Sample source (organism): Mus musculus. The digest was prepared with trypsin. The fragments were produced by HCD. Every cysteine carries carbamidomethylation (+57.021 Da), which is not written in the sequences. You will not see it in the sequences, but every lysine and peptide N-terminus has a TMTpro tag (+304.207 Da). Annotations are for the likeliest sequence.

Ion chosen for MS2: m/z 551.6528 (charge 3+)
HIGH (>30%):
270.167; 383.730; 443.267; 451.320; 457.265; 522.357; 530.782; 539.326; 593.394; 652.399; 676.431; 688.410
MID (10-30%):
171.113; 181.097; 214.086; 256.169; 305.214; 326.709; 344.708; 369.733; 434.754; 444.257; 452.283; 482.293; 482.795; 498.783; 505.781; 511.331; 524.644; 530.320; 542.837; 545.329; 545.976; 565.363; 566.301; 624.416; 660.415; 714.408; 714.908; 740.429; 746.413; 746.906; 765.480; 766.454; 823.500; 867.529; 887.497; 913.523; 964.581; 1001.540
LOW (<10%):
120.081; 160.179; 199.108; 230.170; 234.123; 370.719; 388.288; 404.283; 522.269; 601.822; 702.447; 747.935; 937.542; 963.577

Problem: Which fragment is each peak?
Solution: {"y1 +K": 451.320, "y2 +A": 522.357, "y3 +A": 593.394, "y4 +M[Oxidation]": 740.429, "y4^2": 370.719, "y5 +F": 887.497, "y5^2": 444.257, "y6 +N": 1001.540, "b2 +PH": 539.326, "b2^2": 270.167, "b3^2 +I": 326.709, "b4 +N": 766.454, "b4^2": 383.730, "b5 +F": 913.523, "b5^2": 457.265, "b6^2 +M[Oxidation]": 530.782, "b7^2 +A": 566.301, "b8^2 +A": 601.822, "y4-64": 676.431, "y5-64": 823.500, "y6-64": 937.542, "b6-17^2": 522.269, "a2": 511.331, "a3": 624.416, "p-64^3": 530.320, "p-17^3": 545.976, "imm F": 120.081, "whole tag": 305.214}

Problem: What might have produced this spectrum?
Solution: PHINFM[Oxidation]AAK (confident, 99%)

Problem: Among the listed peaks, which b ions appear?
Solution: b2, b3, b4, b5, b6, b7 and b8.

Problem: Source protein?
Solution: Insulin-degrading enzyme (Ide, Q9JHR7), residues 1010 to 1018.

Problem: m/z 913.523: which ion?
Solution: m/z 913.523 corresponds to b5, i.e. the first 5 residues (PHINF), charge 1+.

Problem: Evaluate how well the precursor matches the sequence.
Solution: Error 0.0 ppm vs. calculated m/z 551.6528.